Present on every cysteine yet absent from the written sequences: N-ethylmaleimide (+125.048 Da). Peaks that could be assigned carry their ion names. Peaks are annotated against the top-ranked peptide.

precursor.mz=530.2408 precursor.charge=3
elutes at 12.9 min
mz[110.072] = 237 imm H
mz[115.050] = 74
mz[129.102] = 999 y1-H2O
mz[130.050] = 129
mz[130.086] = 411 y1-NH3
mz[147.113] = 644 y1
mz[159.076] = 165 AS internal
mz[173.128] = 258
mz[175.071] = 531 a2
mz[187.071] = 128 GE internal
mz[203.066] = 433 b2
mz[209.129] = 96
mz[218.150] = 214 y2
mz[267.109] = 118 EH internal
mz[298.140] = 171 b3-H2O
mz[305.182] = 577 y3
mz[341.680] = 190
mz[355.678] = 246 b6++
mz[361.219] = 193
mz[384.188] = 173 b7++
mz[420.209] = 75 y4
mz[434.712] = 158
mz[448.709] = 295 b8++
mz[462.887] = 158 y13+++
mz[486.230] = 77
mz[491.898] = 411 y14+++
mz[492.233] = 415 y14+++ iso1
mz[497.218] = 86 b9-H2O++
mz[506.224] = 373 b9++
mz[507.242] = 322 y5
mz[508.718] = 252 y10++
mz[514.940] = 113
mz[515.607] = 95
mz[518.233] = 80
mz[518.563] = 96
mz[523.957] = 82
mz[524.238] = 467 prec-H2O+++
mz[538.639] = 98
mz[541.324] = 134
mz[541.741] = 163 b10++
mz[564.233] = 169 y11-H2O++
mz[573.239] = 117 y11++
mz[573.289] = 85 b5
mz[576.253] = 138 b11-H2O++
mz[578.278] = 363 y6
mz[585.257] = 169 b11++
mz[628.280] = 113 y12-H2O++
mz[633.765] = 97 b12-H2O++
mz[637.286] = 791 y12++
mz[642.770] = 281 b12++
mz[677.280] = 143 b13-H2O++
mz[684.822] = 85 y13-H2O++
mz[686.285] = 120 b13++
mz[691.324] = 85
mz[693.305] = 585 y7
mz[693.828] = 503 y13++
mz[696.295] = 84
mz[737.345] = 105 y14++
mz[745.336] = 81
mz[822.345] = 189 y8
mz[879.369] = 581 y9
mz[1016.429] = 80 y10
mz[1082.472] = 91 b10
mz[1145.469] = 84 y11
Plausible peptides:
#1 DSLKEHGEDASDSAK 99%
Matched intensity: 86%; Bond coverage: 14 of 14; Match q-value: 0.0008; Precursor neutral mass: 1587.701 Da; Peptide ends: one end was not made by the enzyme; Order taken from the database: none

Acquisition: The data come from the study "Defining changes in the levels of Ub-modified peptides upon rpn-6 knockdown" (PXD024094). The biological source of the sample is Caenorhabditis elegans. The sample: material: whole worms; genotype: wild type; time: day 5 of adulthood; extract: diGly (K-ε-GG) peptide enrichment; treatment: vector RNAi (control). Proteolysis: trypsin. Instrument: Q Exactive HF; fragmentation: HCD.